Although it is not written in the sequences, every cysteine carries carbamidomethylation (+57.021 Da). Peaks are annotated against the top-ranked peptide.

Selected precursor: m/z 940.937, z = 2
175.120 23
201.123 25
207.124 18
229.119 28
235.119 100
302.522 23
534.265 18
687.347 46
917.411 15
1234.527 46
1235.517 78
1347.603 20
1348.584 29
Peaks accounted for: y1 +R 175.120, y6 687.347, y8 +DD 917.411, y11 +TTD 1234.527, y12 +L 1347.603, b2 +DI 229.119, b5 +APH 534.265, a2 201.123, int PH-CO 207.124, int PH 235.119
Peptide call: DIAPHLTTDDDTPQGER (prob. 0.90)
PTMs: none
Elemental formula: C77H121N23O32
Theoretical neutral mass: 1879.8548 Da
Matched intensity: 72%
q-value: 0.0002
Source protein: Glycerol-3-phosphate dehydrogenase [NAD(P)+] (gpsA, A0AAJ5SL08)
Neutral mass: 1879.859 Da
Order not shown by the fragments: D1-I2, A3-H5, T7-D9, T12-E16

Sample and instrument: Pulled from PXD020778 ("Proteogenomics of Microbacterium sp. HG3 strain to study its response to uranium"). This sample is of Microbacterium sp. origin. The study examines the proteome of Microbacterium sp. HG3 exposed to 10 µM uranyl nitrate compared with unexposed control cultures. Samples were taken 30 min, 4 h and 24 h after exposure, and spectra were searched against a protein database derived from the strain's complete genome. The sample: strain: HG3. Protease used: trypsin. Which instrument? Q Exactive HF.